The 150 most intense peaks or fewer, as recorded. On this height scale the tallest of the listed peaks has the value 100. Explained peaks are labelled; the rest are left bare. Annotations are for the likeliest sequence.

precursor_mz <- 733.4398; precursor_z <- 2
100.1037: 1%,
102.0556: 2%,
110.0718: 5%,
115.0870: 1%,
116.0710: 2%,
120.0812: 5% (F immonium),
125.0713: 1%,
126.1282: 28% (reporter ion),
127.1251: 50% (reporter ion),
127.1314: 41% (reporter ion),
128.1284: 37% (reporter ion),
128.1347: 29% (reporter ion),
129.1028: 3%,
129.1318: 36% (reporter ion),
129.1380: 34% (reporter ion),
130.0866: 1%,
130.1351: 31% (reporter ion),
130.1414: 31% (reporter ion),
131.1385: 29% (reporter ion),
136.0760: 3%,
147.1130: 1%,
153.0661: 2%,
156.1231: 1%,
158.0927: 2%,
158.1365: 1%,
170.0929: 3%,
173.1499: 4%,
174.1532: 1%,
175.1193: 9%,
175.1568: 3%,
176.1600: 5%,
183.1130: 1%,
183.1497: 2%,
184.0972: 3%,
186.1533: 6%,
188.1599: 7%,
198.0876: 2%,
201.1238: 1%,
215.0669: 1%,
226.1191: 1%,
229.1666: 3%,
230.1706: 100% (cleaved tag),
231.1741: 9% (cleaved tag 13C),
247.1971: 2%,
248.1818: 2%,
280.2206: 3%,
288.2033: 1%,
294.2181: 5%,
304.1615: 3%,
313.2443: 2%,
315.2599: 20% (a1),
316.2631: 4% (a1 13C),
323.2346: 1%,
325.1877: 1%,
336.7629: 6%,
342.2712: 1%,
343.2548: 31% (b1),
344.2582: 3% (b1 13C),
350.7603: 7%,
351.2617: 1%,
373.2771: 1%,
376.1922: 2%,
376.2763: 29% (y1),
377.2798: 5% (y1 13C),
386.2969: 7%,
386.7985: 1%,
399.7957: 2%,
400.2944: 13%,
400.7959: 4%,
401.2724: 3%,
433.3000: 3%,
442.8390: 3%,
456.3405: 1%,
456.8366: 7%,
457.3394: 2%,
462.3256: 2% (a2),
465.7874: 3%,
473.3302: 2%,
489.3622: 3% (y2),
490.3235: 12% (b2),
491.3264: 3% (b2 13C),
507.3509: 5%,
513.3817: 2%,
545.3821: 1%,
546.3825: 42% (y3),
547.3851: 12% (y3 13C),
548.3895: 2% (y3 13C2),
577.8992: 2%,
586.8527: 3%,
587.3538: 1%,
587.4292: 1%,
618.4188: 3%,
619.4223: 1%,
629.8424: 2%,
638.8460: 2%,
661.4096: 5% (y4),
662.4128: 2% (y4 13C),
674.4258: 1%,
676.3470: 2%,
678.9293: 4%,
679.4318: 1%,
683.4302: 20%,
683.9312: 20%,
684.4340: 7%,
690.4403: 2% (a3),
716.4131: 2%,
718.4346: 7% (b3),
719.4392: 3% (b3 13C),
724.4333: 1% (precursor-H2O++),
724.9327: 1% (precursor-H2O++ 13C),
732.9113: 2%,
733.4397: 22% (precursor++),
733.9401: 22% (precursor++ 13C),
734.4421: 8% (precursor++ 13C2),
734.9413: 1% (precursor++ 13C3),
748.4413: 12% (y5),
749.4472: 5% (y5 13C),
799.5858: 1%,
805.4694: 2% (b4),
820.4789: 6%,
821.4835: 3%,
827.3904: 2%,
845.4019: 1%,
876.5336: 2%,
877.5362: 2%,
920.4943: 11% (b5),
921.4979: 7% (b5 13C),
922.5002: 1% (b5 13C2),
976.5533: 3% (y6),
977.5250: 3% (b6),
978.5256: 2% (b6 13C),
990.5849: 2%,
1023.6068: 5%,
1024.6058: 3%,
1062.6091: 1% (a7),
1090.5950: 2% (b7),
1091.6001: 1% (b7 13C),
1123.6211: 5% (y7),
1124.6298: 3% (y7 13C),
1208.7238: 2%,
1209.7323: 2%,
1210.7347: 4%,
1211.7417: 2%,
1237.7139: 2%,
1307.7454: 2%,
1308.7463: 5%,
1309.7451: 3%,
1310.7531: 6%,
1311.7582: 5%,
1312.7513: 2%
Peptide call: [TMT6plex]-IFK[Succinyl]SDGLK[TMT6plex] [0.90]
Mods: a TMT 6/10/11-plex tag on the N-terminus, succinylation on K3 and a TMT 6/10/11-plex tag on K8
Molecular formula: C62[13C]8H114N12[15N]2O19
Monoisotopic mass: 1464.8594 Da
Mass error: +3.9 ppm
Backbone bonds with an ion: 7 of 7
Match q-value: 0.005
From protein: ADP/ATP translocase 1 (Slc25a4, P48962)
Taxon: Mus musculus
Neutral mass: 1464.865 Da
Order taken from the database: none

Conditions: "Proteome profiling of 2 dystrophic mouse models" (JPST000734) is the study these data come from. Species of origin: Mus musculus. The sample: strain: C57BL/6 background; material: tibialis anterior muscle; health: mixed: healthy and Duchenne muscular dystrophy models; multiplexed genotypes: wild type, mdx, mdx52 (3 mice each); fraction: IEF fraction 42. Digestion protease: trypsin. Acquisition: HCD on Q Exactive.